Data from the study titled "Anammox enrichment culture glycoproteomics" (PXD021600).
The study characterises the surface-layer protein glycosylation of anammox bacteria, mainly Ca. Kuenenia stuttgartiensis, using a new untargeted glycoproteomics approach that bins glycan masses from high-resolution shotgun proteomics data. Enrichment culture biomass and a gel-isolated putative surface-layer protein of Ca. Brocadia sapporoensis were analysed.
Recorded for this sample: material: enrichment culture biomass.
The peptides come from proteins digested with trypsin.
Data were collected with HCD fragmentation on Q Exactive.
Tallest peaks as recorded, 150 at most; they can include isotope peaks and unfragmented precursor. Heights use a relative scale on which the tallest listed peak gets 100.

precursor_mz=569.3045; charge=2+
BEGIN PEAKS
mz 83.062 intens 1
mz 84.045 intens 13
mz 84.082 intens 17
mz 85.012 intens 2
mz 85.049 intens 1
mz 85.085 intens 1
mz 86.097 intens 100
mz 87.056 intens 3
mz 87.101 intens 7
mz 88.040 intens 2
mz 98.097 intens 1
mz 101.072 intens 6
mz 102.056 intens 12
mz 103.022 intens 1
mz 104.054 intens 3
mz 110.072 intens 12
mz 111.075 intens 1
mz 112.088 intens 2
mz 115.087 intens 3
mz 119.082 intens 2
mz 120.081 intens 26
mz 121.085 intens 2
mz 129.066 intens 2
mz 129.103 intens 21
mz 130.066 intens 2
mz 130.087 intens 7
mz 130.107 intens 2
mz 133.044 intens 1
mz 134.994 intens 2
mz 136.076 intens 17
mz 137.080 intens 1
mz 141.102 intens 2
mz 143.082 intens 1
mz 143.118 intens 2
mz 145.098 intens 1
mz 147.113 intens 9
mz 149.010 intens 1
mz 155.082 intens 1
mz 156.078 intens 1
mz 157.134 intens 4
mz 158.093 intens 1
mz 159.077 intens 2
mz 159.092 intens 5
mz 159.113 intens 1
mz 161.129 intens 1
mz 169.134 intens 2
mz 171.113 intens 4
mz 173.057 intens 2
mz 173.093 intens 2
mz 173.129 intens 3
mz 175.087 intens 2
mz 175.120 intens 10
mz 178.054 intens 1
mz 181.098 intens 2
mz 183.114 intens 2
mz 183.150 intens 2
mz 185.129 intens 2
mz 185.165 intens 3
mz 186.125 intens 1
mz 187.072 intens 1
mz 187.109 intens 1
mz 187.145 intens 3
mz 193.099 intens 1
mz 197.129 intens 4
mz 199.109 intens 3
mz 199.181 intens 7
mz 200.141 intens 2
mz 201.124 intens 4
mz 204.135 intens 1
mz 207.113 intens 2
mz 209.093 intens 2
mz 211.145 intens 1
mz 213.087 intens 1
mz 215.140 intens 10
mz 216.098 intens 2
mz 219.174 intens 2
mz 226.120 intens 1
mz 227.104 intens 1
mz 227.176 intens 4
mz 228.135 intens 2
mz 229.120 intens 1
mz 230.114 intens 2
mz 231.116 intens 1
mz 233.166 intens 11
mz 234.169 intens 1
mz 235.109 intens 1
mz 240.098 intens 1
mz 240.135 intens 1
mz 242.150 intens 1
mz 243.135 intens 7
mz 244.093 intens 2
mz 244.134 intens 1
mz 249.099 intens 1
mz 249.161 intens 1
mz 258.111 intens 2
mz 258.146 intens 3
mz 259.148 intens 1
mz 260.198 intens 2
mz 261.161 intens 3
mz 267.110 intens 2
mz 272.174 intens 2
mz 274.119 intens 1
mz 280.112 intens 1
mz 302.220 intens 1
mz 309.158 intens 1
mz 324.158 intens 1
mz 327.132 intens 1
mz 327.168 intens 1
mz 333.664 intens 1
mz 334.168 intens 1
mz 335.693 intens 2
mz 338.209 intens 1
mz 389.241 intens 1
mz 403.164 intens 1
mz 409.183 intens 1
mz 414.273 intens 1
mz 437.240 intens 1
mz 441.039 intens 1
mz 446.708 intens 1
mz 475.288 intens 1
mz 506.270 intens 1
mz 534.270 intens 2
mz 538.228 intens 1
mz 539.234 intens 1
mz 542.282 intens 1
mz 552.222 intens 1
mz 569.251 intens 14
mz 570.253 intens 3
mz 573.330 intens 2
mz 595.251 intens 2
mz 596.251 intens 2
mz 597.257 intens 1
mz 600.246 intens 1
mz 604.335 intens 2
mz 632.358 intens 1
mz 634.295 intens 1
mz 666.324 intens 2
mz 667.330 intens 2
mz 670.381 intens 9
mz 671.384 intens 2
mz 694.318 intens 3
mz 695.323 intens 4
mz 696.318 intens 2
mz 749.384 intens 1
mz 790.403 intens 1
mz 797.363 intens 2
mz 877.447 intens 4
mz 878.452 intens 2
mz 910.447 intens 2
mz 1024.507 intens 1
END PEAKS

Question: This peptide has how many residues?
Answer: Length: 9 residues.

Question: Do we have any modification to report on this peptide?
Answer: No reportable modification.

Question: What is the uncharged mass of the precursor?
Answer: The expression (m/z − 1.00728) × 2 evaluates to 1136.594 Da.

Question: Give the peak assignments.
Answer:
  86.097 imm. L/I
  120.081 imm. F
  129.103 y1-H2O
  84.082 imm. K-NH3
  84.045 imm. E-H2O
  102.056 imm. E
  233.166 a2
  147.113 y1
  130.087 y1-NH3
  87.101 imm. L/I isotope
  159.092 imm. W
  877.447 y7
  261.161 b2
  87.056 imm. N
  878.452 y7 isotope
  121.085 imm. F isotope
  130.107 y1-H2O isotope
  534.270 b4
  604.335 y5
  260.198 y2
  475.288 y4
  85.085 imm. K-NH3 isotope
  1024.507 y8
  790.403 y6
  403.164 internal SWE
  85.049 imm. E-H2O isotope
  234.169 a2 isotope

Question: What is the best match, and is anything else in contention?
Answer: IFSWENTIK (confidence 0.99)

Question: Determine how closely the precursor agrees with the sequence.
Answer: We calculate m/z 569.3006, so the error is +6.9 ppm.